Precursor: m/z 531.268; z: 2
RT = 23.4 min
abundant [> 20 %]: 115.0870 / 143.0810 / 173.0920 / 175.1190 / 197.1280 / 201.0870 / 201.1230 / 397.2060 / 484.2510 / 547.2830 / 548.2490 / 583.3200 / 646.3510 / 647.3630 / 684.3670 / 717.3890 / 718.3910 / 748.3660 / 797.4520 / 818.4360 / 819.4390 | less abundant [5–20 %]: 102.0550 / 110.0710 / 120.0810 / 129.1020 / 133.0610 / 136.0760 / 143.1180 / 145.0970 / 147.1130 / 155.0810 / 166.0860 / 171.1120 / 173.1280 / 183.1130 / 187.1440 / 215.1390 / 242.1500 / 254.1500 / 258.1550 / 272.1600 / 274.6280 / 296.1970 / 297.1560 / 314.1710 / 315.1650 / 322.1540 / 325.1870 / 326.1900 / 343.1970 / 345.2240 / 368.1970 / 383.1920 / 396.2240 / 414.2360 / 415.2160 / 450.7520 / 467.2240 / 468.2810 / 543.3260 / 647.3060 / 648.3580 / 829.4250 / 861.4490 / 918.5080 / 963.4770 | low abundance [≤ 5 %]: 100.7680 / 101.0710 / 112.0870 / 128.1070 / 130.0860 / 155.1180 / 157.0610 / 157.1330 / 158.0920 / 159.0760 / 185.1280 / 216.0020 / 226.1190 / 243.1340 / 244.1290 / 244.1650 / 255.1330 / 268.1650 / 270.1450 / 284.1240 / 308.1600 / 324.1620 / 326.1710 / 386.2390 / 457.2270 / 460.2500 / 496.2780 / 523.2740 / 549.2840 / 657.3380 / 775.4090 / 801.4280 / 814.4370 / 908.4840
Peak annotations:
| m/z | ion |
|---|---|
| 175.1190 | y1 |
| 322.1540 | y2 |
| 548.2490 | y4 |
| 274.6280 | y4 2+ |
| 324.1620 | y5 2+ |
| 748.3660 | y6 |
| 861.4490 | y7 |
| 201.0870 | b2 |
| 314.1710 | b3 |
| 415.2160 | b4 |
| 158.0920 | y1-NH3 |
| 258.1550 | y2-CH4SO |
| 484.2510 | y4-CH4SO |
| 583.3200 | y5-CH4SO |
| 684.3670 | y6-CH4SO |
| 797.4520 | y7-CH4SO |
| 397.2060 | b4-H2O |
| 496.2780 | b5-H2O |
| 173.0920 | a2 |
| 308.1600 | VPE-H2O internal |
| 326.1710 | VPE internal |
| 102.0550 | Imm-E |
| 112.0870 | Imm-R-NH3 |
ID: AELTVPEM[Oxidation]R 99%
Modified residues: oxidation on M8
Chemical formula: C44H76N12O16S
Matched intensity: 41%
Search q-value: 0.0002
From protein: Polyketide synthase Pks13 (pks13, I6X8D2)
Organism: Mycobacterium tuberculosis

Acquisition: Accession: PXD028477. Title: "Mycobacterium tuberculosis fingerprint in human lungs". The study covers Homo sapiens and Mycobacterium tuberculosis H37Rv. Conditions of this sample: material: exhaled breath condensate; extract: total protein, trypsin digest. Proteolysis was carried out with trypsin. Acquired on Q Exactive HF-X.